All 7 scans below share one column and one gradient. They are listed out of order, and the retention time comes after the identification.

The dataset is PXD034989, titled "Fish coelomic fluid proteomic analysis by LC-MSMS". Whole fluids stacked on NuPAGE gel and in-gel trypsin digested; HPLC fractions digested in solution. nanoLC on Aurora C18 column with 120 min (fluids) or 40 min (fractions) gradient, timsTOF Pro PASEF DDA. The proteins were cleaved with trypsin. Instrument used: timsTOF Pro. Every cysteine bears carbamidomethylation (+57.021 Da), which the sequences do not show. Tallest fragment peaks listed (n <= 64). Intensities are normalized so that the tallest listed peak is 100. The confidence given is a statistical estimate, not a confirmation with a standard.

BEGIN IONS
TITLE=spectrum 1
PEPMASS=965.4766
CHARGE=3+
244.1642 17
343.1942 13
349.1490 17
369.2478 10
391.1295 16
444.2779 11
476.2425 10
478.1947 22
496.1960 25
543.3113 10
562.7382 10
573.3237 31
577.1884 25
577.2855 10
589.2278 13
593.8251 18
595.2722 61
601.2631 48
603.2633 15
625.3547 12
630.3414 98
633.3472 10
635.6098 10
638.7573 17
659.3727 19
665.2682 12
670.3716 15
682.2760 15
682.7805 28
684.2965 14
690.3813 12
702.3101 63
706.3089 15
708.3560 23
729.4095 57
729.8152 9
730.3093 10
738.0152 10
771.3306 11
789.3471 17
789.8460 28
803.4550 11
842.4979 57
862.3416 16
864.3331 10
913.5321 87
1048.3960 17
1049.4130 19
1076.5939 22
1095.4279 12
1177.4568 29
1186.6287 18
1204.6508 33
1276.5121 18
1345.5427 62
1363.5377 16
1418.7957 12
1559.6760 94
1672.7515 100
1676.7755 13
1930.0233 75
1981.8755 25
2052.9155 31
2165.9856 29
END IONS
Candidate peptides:
  M[+15.9949]ENPLTCGEEVSITIQYAIVGETVPK: 0.99
Fragment assignments:
y2+	244.1642
int TIQ	343.1942
b3+	391.1295
y4+	444.2779
y5+	573.3237
y11-H2O++	593.8251
b5+	601.2631
y6+	630.3414
y12++	659.3727
b6-H2O+	684.2965
b6+	702.3101
y7+	729.4095
y8+	842.4979
b7+	862.3416
y9+	913.5321
b9+	1048.3960
y10+	1076.5939
b10+	1177.4568
y11-H2O+	1186.6287
y11+	1204.6508
b11+	1276.5121
b12-H2O+	1345.5427
b12+	1363.5377
y13+	1418.7957
b14-H2O+	1559.6760
b15-H2O+	1672.7515
b17+	1981.8755
b18+	2052.9155
b19+	2165.9856
Elution time: 95.5 minutes

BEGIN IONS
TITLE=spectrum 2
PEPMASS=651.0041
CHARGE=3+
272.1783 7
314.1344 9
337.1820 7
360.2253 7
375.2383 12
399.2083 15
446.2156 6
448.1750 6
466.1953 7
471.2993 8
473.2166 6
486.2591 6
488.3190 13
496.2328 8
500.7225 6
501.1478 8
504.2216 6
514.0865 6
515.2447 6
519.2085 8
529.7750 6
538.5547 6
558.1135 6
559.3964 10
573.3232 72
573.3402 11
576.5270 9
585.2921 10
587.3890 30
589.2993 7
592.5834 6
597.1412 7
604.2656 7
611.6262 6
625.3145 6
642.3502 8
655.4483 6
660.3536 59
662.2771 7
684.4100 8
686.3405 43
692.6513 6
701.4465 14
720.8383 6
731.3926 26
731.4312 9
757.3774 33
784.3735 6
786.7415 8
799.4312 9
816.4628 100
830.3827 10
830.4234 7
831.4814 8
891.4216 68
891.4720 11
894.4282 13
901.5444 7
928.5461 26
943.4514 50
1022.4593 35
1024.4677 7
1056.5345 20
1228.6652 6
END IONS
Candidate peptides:
  KVFLVNDIMCASPESLK: 0.99
Fragment assignments:
int SPE	314.1344
int VFL	360.2253
b3+	375.2383
y8++	446.2156
b4-NH3+	471.2993
b4+	488.3190
a5+	559.3964
y5+	573.3232
b5+	587.3890
y6-H2O+	642.3502
y6+	660.3536
b6-NH3+	684.4100
y7+	731.3926
b7-NH3+	799.4312
b7+	816.4628
y8+	891.4216
b16-NH3++	894.4282
y9+	1022.4593
Elution time: 71.5 minutes

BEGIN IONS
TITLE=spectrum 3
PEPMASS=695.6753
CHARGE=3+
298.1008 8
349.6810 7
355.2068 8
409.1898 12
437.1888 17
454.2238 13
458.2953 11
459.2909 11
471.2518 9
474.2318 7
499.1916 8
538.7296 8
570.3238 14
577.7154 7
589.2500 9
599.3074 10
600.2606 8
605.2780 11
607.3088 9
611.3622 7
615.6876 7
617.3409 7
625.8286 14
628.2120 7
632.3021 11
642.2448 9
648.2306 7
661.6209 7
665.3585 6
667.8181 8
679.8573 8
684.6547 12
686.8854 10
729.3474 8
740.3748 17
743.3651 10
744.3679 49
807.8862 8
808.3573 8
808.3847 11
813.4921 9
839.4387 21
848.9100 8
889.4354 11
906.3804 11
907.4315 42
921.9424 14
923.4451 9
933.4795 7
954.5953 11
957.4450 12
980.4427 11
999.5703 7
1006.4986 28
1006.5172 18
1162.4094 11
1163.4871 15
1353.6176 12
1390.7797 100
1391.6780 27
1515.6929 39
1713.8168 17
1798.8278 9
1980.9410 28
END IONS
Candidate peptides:
  NKEVVYSCVVYHESMIK: 0.99
Fragment assignments:
y7++	454.2238
b4+	471.2518
b5+	570.3238
y5+	607.3088
y11-H2O++	667.8181
y6+	744.3679
y13++	807.8862
y13++ M+1	808.3847
y14-NH3++	848.9100
y7-H2O+	889.4354
y7+	907.4315
y15++	921.9424
b8+	980.4427
y8+	1006.4986
y12+	1515.6929
y14+	1713.8168
Elution time: 44.1 minutes

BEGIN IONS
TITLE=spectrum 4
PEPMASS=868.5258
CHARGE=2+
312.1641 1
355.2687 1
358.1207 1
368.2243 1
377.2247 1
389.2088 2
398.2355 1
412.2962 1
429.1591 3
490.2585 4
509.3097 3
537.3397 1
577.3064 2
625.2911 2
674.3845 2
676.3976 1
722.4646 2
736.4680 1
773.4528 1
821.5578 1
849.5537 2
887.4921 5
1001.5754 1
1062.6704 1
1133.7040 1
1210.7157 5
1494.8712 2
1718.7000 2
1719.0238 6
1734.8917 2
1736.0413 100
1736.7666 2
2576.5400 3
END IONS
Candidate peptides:
  KLIGNPIINVALTGQGK: 0.99
Fragment assignments:
b3+	355.2687
y4+	389.2088
b4+	412.2962
y5+	490.2585
b5-NH3+	509.3097
y7+	674.3845
b7+	736.4680
y8+	773.4528
a8+	821.5578
b8+	849.5537
y9+	887.4921
b10+	1062.6704
b11+	1133.7040
y12+	1210.7157
y15+	1494.8712
precursor+	1736.0413
Elution time: 65.3 minutes

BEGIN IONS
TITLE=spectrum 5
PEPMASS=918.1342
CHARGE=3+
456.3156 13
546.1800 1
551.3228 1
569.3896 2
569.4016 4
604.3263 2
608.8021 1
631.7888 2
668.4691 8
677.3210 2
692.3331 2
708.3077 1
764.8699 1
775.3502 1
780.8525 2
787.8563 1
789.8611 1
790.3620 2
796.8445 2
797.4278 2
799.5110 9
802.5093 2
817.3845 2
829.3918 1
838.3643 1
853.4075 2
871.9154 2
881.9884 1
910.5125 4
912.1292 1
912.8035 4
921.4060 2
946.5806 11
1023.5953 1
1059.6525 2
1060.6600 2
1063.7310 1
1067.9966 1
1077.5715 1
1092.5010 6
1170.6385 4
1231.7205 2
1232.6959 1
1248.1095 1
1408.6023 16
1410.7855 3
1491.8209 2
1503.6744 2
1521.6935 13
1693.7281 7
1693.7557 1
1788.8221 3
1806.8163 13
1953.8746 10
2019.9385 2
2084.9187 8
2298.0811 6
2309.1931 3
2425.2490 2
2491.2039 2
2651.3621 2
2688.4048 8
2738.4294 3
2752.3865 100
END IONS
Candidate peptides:
  TPEDIRDGFTEM[+15.9949]LGDLFMVLPVIK: 0.99
Fragment assignments:
y4+	456.3156
y5+	569.4016
y6+	668.4691
b14-H2O++	780.8525
b14++	789.8611
b14++ M+1	790.3620
y7+	799.5110
b15-H2O++	838.3643
precursor-H2O+++	912.1292
y8+	946.5806
y9+	1059.6525
y9+ M+1	1060.6600
b19++	1092.5010
y11+	1231.7205
b12+	1408.6023
y13+	1491.8209
b13-H2O+	1503.6744
b13+	1521.6935
b15+	1693.7281
b16-H2O+	1788.8221
b16+	1806.8163
b17+	1953.8746
b18+	2084.9187
y21+	2425.2490
y23+	2651.3621
precursor+	2752.3865
Elution time: 99.2 minutes

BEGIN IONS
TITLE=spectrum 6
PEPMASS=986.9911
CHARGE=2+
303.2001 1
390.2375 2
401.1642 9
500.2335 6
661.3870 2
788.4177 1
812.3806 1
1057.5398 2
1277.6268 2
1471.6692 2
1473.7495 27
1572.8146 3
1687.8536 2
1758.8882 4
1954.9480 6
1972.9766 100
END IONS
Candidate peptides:
  DVADVPVYGHCVASISVGK: 0.99
Fragment assignments:
y3+	303.2001
y4+	390.2375
b4+	401.1642
b5+	500.2335
y7+	661.3870
y10+	1057.5398
y12+	1277.6268
y14+	1473.7495
y15+	1572.8146
y16+	1687.8536
y17+	1758.8882
precursor+	1972.9766
Elution time: 61.6 minutes

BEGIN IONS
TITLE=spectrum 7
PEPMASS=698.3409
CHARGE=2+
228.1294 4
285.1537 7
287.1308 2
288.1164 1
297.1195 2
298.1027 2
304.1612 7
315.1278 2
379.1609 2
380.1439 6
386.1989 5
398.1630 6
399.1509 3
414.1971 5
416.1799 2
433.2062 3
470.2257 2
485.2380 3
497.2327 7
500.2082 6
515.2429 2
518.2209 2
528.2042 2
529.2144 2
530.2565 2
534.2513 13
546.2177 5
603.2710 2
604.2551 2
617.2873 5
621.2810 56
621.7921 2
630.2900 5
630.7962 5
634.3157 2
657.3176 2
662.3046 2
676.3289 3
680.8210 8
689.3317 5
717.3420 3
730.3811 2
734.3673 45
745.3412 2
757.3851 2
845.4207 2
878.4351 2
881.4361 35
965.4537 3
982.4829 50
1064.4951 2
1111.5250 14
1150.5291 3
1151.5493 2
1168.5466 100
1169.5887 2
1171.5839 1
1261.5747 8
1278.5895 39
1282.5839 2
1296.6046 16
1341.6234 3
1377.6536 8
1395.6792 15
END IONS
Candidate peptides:
  VQGETFLSTEER: 0.99
Fragment assignments:
b3+	285.1537
int GET	288.1164
int QGE-H2O	297.1195
y2+	304.1612
int QGE	315.1278
b4+	414.1971
y3-NH3+	416.1799
y3+	433.2062
b5-H2O+	497.2327
b5+	515.2429
y4+	534.2513
y5-H2O+	603.2710
y5-NH3+	604.2551
y5+	621.2810
precursor-H2O++	689.3317
y6-NH3+	717.3420
y6+	734.3673
b7-H2O+	757.3851
y7+	881.4361
y8-NH3+	965.4537
y8+	982.4829
y9+	1111.5250
y10-H2O+	1150.5291
y10+	1168.5466
y11-H2O+	1278.5895
y11+	1296.6046
precursor+	1395.6792
Elution time: 37.6 minutes